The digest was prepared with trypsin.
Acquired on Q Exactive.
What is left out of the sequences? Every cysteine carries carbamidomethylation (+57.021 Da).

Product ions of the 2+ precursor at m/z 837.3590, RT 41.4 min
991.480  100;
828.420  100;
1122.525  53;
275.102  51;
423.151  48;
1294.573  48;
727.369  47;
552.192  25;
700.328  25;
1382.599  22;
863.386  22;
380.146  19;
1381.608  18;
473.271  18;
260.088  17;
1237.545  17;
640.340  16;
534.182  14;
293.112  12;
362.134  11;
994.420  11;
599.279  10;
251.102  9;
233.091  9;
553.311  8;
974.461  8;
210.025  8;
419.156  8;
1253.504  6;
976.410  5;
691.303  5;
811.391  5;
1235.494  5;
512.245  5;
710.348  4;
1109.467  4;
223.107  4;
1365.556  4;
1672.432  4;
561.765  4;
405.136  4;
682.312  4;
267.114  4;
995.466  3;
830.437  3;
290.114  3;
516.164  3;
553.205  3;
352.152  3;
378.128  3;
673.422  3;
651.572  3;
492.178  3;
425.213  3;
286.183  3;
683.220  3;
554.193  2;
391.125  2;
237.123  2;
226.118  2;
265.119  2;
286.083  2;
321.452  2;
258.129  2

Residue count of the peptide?
14 residues.

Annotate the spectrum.
y4 (553.31), y5 +S (640.34), y6 +S (727.37), y7 +T (828.42), y8 +Y (991.48), y9 +M (1122.53), y9(2+) (561.77), y10 +D (1237.55), y11 +G (1294.57), y12 +S (1381.61), y12(2+) (691.30), b2 +(+42.01)-SY (293.11), b3 +S (380.15), b5 +GD (552.19), y2-NH3 (286.18), y6-NH3 (710.35), y7-NH3 (811.39), y8-NH3 (974.46), b2-H2O (275.10), b3-H2O (362.13), b4-H2O (419.16), b5-H2O (534.18), a2 (265.12), a3 (352.15), int. YS-CO (223.11), int. YS-H2O (233.09), int. YS (251.10), int. SGD (260.09), int. SGDM (391.13), int. YSGD (423.15), y12 M+1 (1382.60)

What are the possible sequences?
(+42.01)-SYSGDMYTSSSYRK - very strong

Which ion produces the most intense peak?
m/z 991.480 represents y8, namely the last 8 residues (YTSSSYRK), charge 1+.

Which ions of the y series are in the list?
y4, y5, y6, y7, y8, y9, y10, y11 and y12.

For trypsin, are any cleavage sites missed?
Yes, 1; the enzyme did not cut after R13.

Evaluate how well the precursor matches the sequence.
Computed m/z 837.3592, giving -0.3 ppm error.